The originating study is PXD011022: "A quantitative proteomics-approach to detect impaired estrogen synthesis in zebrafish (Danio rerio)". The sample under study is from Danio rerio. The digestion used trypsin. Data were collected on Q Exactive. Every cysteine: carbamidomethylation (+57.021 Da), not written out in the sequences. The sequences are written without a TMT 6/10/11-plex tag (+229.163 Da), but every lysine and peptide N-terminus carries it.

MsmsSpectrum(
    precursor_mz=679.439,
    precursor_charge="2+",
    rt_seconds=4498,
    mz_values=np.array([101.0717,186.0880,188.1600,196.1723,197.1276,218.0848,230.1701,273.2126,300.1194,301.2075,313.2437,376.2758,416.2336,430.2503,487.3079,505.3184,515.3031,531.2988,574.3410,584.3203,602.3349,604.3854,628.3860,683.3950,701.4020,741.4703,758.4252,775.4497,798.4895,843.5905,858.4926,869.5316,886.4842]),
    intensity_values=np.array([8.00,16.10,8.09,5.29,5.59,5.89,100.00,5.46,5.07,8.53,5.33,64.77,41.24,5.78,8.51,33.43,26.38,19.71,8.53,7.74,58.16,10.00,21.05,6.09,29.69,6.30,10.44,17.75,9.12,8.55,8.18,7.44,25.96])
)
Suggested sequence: ADVLLGALK
Probability: 0.99
Backbone bonds with an ion: 8 of 8
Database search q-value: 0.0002
From protein: Polyadenylate-binding protein-interacting protein 1 (paip1, Q6DBW2)
Location: 239-247
Taxon: Danio rerio
Residues whose order the peaks leave open: none
Annotated peaks: 230.1701: tag ion, 273.2126: a1, 301.2075: b1, 376.2758: y1, 416.2336: b2, 487.3079: a3, 515.3031: b3, 628.3860: b4, 741.4703: b5, 798.4895: b6, 843.5905: y6, 869.5316: b7
Likely also present: AETAVGQLLDTTVEK (3+, m/z 678.39): 430.2503: b2, 505.3184: y2, 531.2988: b3, 602.3349: b4, 604.3854: y3, 701.4020: b5, 758.4252: b6, 886.4842: b7